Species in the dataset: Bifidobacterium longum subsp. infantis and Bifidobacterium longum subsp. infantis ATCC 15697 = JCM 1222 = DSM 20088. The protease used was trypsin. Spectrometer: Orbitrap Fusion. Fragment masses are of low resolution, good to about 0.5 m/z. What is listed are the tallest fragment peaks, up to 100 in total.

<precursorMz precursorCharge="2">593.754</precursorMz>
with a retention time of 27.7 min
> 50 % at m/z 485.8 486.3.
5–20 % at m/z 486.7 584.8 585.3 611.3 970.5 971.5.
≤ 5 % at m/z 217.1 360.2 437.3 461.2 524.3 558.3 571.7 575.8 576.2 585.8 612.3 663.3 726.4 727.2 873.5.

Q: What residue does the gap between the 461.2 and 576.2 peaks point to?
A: The gap is 115.0, which matches aspartate (D), residue mass 115.0.

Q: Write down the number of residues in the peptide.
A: Number of residues: 10.

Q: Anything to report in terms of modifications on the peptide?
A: No, there is none to report.

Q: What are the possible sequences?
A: DTPFDSSFDR, 99%

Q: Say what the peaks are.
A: 437.3 (y3) | 524.3 (y4) | 611.3 (y5) | 726.4 (y6) | 873.5 (y7) | 970.5 (y8) | 485.8 (y8^2+) | 217.1 (b2) | 461.2 (b4) | 576.2 (b5) | 663.3 (b6) | 558.3 (b5-H2O) | 584.8 (p-H2O^2+) | 612.3 (y5 isotope) | 727.2 (y6 isotope) | 971.5 (y8 isotope)

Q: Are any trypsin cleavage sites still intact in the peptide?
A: No.

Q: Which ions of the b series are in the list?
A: b2, b4, b5 and b6.

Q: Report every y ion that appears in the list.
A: y3, y4, y5, y6, y7 and y8.

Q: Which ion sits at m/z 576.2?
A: The ion at m/z 576.2 is b5, corresponding to the first 5 residues (DTPFD), charge 1+.